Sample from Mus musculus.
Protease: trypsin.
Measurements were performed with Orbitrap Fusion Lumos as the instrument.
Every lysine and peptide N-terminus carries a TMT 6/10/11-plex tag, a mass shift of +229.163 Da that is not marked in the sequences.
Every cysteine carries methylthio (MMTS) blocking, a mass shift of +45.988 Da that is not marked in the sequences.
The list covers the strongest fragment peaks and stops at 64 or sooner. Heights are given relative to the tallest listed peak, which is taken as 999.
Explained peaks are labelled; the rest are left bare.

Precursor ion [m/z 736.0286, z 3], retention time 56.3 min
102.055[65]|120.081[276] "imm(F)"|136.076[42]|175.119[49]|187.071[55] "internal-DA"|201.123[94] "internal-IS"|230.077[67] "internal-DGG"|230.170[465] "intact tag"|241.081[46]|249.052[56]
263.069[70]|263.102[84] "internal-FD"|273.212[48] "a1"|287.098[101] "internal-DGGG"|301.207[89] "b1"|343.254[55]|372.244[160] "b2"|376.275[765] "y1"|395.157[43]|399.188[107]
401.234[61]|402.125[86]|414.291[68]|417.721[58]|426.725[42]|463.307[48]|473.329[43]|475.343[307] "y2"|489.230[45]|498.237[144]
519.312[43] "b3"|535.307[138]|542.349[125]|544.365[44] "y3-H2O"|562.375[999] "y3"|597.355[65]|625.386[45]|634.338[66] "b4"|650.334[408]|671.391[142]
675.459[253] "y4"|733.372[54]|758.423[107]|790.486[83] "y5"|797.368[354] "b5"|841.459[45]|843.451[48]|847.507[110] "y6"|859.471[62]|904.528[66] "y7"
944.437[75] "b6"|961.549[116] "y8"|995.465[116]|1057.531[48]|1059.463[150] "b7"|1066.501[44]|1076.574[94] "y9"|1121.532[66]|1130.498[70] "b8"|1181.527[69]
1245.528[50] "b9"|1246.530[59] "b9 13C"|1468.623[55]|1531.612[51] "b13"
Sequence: AAFDM[Dioxidation]FDADGGGDISVK
Reliability: 0.90
PTMs: dioxidation on M5 | Elemental formula: C90[13C]8H150N20[15N]2O33S | Calculated monoisotopic mass: 2205.0665 Da | Error: -1.2 ppm | Backbone bonds with an ion: 16 of 16 | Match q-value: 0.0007 | From protein: Troponin C, skeletal muscle (Tnnc2, P20801) | Location: 22-38 | Neutral mass: 2205.064 Da | Residues whose order the peaks leave open: none